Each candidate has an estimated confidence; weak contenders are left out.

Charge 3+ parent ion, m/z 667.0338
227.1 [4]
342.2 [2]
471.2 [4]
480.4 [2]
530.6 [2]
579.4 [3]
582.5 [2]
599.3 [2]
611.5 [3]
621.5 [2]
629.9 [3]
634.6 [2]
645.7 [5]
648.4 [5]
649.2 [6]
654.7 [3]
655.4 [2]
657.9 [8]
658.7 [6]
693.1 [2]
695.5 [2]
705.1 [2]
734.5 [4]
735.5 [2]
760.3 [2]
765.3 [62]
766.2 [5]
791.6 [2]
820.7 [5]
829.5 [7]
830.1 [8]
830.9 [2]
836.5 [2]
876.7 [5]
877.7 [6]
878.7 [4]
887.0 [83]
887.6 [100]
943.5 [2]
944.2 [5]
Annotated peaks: 480.4 (y4), 579.4 (y5 +V), 765.3 (y14++), 829.5 (y15++ +E), 887.0 (y16++ +D), 943.5 (y17++ +I), 227.1 (b2 +II), 342.2 (b3 +D), 471.2 (b4 +E), 582.5 (b10++), 877.7 (b16++)
Best candidate: IIDEPPQELKGSLVSFAR (0.99)
PTMs: none
Formula: C90H147N23O28
Error: +0.5 ppm
Intensity explained: 47%
Backbone bonds with an ion: 8 of 17
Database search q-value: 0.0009
Order taken from the database: P5-K10, G11-L13, S15-F16, A17-R18

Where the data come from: The sample was taken from Magallana gigas. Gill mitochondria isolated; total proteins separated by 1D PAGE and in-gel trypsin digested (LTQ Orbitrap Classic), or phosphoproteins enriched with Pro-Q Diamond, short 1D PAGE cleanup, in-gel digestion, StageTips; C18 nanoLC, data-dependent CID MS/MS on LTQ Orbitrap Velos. Recorded for this sample: material: gill mitochondria. Proteins were subjected to digestion with trypsin. Method used for fragmentation: CID. Expect fragment mass errors of up to 0.5 m/z.